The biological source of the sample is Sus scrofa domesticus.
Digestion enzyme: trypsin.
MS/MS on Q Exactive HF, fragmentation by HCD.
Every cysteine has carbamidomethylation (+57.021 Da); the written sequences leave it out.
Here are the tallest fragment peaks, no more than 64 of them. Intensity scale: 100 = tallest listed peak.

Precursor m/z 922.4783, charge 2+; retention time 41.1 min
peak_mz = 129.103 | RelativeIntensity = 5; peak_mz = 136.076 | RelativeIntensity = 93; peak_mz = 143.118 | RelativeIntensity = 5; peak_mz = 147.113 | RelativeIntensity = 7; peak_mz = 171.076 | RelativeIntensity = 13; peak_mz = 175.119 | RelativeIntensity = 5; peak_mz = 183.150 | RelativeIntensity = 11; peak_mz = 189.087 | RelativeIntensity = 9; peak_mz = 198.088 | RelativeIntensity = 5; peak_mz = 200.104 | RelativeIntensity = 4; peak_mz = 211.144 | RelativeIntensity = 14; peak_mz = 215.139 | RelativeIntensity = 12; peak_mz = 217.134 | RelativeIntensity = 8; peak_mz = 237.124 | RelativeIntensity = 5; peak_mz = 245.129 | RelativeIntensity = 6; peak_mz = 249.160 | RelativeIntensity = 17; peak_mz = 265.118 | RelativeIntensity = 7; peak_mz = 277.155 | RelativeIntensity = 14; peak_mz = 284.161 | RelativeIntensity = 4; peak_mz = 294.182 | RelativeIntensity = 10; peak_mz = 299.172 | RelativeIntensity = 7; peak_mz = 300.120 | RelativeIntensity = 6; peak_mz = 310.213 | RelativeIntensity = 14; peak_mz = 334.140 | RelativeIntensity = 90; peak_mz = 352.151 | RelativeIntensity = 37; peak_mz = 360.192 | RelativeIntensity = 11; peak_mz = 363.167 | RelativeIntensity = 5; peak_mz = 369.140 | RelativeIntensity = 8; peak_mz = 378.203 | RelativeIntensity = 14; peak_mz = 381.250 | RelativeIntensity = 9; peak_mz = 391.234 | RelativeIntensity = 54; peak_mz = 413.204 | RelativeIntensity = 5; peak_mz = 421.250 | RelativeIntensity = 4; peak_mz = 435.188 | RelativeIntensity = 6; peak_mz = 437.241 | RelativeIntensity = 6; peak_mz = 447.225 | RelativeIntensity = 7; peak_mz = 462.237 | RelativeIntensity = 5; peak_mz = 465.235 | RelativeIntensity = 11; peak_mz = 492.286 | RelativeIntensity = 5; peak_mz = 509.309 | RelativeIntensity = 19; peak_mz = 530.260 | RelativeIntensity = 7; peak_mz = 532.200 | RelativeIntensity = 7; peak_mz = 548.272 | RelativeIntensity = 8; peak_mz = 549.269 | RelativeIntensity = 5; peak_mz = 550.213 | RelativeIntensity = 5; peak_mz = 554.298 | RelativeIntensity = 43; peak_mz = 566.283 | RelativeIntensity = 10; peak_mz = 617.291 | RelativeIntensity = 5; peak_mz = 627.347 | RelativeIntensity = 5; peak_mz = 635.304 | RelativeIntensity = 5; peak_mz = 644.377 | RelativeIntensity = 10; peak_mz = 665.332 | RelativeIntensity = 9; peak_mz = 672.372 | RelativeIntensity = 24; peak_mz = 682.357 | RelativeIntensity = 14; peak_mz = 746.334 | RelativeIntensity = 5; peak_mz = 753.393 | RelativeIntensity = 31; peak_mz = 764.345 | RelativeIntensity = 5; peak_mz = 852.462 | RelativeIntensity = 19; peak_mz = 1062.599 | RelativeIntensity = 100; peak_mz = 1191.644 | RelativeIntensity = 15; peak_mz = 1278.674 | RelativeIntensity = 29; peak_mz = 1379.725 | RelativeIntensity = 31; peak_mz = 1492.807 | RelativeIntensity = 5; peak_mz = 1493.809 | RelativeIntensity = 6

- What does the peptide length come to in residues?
  A total of 16 residues.

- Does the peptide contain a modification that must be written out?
  None.

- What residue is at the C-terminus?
  K, that is, lysine.

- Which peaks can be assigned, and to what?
    147.113 y1
  294.182 y2
  391.234 y3
  554.298 y4
  682.357 y5
  753.393 y6
  852.462 y7
  1062.599 y9
  1191.644 y10
  1278.674 y11
  1379.725 y12
  1492.807 y13
  189.087 b2
  352.151 b3
  465.235 b4
  566.283 b5
  129.103 y1-H2O
  277.155 y2-NH3
  665.332 y5-NH3
  171.076 b2-H2O
  334.140 b3-H2O
  447.225 b4-H2O
  548.272 b5-H2O
  635.304 b6-H2O
  764.345 b7-H2O
  437.241 a4
  183.150 internal PI-CO
  200.104 internal AQ
  211.144 internal PI
  215.139 internal LT
  217.134 internal PF-CO
  237.124 internal TY-CO
  245.129 internal PF
  265.118 internal TY
  299.172 internal VAQ
  310.213 internal PIV
  360.192 internal TYL-H2O
  363.167 internal AQY
  378.203 internal TYL
  381.250 internal PIVA
  462.237 internal VAQY
  509.309 internal PIVAQ
  672.372 internal PIVAQY
  136.076 immonium Y
  1493.809 y13 isotope

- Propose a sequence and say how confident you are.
  STYLTSEPIVAQYPFK, 99%